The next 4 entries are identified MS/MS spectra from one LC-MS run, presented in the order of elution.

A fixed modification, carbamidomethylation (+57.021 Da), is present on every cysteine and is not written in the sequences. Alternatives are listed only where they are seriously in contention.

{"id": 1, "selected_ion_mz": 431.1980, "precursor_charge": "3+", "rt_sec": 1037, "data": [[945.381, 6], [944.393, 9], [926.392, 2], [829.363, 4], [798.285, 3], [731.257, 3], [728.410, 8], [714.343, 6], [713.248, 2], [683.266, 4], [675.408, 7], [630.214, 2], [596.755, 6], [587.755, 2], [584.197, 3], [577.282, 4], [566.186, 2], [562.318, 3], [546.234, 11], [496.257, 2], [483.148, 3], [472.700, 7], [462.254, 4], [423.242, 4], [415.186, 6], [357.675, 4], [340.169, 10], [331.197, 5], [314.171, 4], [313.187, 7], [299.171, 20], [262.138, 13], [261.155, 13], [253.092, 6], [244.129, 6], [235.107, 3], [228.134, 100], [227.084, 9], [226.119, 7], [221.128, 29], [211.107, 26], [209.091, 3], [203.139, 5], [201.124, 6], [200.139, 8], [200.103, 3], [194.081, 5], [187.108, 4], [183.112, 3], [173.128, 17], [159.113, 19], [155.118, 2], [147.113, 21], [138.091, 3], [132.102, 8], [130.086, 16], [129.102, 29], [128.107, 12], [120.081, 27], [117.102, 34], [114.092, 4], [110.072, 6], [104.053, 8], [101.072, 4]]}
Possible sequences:
  VTFDDHDTVDK | 0.99
PTMs: none; Mass error: -0.5 ppm; Bonds covered: 9 of 10; Stretches of unproven order: T8-V9
Ion assignments:
110.072 → immonium H
120.081 → immonium F
129.102 → y1-H2O
130.086 → y1-NH3
147.113 → y1
173.128 → a2
183.112 → b2-H2O
201.124 → b2
244.129 → y2-H2O
262.138 → y2
357.675 → y6++
415.186 → y7++
462.254 → y4
472.700 → y8++
483.148 → int DDHD
546.234 → y9++
577.282 → y5
587.755 → y10-H2O++
596.755 → y10++
714.343 → y6
829.363 → y7
926.392 → y8-H2O
944.393 → y8

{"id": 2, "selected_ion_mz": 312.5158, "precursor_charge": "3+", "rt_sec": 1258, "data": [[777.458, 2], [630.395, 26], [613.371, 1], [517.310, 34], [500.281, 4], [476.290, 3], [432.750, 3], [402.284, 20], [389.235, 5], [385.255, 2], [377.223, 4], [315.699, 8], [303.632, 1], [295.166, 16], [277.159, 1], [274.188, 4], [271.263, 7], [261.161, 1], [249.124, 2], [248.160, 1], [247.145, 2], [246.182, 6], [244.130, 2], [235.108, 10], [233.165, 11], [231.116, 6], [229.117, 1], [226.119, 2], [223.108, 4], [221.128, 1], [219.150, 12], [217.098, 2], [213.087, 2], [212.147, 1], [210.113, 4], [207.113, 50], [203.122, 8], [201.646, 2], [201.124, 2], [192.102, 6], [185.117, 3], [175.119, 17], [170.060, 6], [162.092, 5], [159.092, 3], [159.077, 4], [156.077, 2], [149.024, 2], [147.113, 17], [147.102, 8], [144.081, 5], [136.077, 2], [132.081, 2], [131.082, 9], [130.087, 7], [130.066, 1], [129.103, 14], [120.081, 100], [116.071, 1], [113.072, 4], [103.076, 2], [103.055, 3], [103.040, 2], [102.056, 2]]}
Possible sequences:
  ASFIDKVR | 0.99
PTMs: none; Mass error: +2.1 ppm; Bonds covered: 7 of 7; Stretches of unproven order: none
Ion assignments:
120.081 → immonium F
131.082 → a2
159.077 → b2
175.119 → y1
201.124 → int ID-CO
201.646 → y3++
207.113 → int SF-CO
217.098 → int SF-H2O
229.117 → int ID
233.165 → int FI-CO
235.108 → int SF
244.130 → int DK
261.161 → int FI
274.188 → y2
315.699 → y5++
385.255 → y3-NH3
389.235 → y6++
402.284 → y3
432.750 → y7++
500.281 → y4-NH3
517.310 → y4
613.371 → y5-NH3
630.395 → y5
777.458 → y6

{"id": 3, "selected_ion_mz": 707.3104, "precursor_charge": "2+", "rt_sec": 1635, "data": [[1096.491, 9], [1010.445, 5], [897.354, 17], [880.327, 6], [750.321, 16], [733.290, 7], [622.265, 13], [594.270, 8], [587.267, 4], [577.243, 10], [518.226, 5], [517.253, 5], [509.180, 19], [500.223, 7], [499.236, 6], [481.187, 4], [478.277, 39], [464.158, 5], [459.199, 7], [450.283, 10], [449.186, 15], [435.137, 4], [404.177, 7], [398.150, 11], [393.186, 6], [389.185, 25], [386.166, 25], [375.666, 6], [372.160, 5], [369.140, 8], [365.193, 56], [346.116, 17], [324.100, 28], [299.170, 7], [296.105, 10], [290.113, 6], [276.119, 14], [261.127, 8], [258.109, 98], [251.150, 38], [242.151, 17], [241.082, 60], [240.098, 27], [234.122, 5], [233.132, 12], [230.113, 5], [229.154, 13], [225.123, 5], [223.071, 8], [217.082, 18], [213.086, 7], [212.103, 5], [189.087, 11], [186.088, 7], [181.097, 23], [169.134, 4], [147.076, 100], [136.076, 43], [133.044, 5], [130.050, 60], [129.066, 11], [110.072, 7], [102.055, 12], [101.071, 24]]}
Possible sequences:
  YCGQLQM[Oxidation]IQEQ | 0.99
PTMs: oxidation on M7; Mass error: -0.1 ppm; Bonds covered: 8 of 10; Stretches of unproven order: Y1-C2, G3-Q4
Ion assignments:
101.071 → immonium Q
102.055 → immonium E
129.066 → y1-H2O
130.050 → y1-NH3
133.044 → immonium C(cam)
136.076 → immonium Y
147.076 → y1
186.088 → int GQ
233.132 → int M[Oxidation]I-CO
242.151 → int QL
258.109 → y2-H2O
261.127 → int M[Oxidation]I
276.119 → y2
296.105 → a2
299.170 → int GQL
324.100 → b2
346.116 → int CGQ
386.166 → y3-H2O
389.185 → int LQM[Oxidation]
404.177 → y3
459.199 → int CGQL
481.187 → a4
509.180 → b4
517.253 → y4
518.226 → int M[Oxidation]IQE
594.270 → a5
622.265 → b5
733.290 → b6-NH3
750.321 → b6
880.327 → b7-NH3
897.354 → b7
1010.445 → b8

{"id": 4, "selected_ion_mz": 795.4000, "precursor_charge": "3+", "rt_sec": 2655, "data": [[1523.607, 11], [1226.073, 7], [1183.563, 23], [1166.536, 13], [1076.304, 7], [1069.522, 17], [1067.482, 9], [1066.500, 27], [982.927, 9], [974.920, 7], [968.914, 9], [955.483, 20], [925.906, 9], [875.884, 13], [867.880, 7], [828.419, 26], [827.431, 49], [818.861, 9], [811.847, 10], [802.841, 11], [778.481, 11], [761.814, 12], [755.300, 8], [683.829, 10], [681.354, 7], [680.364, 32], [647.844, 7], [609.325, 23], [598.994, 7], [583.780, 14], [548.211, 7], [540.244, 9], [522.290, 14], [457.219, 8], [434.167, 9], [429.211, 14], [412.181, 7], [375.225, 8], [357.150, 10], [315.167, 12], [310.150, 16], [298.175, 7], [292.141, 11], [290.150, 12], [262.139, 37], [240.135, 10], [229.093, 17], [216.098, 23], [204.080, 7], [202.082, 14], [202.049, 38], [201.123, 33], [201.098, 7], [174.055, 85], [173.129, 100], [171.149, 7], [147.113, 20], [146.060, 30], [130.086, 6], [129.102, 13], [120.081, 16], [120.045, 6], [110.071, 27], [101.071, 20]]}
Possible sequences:
  TQETQEIRTLNNQFASFIDK isolated at M+1 | 0.95
PTMs: none; Bonds covered: 10 of 19; Stretches of unproven order: T1-L10
Ion assignments:
101.071 → immonium Q
120.081 → immonium F
129.102 → y1-H2O
130.086 → y1-NH3
147.113 → y1
262.139 → y2
357.150 → int NNQ
375.225 → y3
522.290 → y4
583.780 → y10-NH3++
609.325 → y5
680.364 → y6
827.431 → y7
955.483 → y8
1069.522 → y9
1166.536 → y10-NH3
1183.563 → y10

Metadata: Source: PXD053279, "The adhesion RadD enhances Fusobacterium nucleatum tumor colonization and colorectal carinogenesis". Source species: Homo sapiens. The study asks which human colorectal cancer cell surface receptor binds the Fusobacterium nucleatum adhesin RadD. Biotinylated membrane proteins from wild type or radD-deleted F. nucleatum were immobilised on streptavidin resin as bait and incubated with HCT116 cell membrane proteins. The bound proteins were then identified by mass spectrometry. The sample: strain: HCT116 (prey membrane proteins); material: streptavidin pull-down eluate; genotype: wild type F. nucleatum bait; treatment: bait: biotinylated F. nucleatum membrane proteins. enzyme=trypsin. Setup: Q Exactive HF, HCD.